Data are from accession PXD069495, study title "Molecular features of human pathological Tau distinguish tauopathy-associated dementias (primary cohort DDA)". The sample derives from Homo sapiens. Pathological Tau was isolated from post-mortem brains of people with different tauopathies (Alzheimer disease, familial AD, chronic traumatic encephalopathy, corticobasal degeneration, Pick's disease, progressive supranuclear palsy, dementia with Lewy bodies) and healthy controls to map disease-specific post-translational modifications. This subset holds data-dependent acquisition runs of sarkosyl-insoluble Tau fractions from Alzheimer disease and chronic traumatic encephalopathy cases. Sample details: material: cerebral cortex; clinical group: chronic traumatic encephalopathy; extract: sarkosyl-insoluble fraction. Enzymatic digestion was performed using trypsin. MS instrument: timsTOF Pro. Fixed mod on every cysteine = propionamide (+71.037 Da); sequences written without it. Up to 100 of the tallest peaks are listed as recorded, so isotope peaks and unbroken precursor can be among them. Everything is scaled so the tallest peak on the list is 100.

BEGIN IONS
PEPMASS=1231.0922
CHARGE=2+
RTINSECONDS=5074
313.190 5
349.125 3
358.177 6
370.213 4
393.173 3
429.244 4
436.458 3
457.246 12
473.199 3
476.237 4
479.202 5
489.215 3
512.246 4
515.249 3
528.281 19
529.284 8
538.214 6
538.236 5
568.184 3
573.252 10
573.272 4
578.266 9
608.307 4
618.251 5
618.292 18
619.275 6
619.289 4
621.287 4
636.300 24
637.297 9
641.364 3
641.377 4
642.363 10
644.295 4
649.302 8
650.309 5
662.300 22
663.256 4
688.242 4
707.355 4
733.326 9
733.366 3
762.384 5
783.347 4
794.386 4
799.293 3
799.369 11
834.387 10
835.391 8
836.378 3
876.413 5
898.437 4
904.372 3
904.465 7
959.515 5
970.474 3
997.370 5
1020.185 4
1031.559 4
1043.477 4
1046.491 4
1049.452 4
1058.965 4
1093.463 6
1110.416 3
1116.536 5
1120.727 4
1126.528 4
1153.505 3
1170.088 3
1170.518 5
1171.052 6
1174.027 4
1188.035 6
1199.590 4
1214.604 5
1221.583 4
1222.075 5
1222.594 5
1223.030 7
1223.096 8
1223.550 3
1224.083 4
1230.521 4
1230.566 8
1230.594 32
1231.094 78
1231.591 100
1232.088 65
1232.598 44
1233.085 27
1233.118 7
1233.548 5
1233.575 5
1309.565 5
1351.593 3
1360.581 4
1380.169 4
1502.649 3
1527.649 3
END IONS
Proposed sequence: QTYSGVPIIAAN[Deamidated]MDTVGTFEM[Oxidation]AK
Est. probability: 25%
Other possibilities: WRPHSPDGPRSAGWREHM[Oxidation]ER isolated at M+1 (10%); something unlisted (65%)
Precursor neutral mass: 2460.170 Da
Annotated peaks for the leading candidate:
393.173,b3
608.307,a6
618.292,b6-18
619.275,b6-17
619.289,b6-18+i
636.300,b6
799.369,y7
898.437,y8
959.515,b9
1116.536,y21^2
1199.590,b12-17
1231.094,parent^2
1231.591,parent^2+i
1232.088,parent^2+2i
1232.598,parent^2+3i
1360.581,y12
1502.649,y14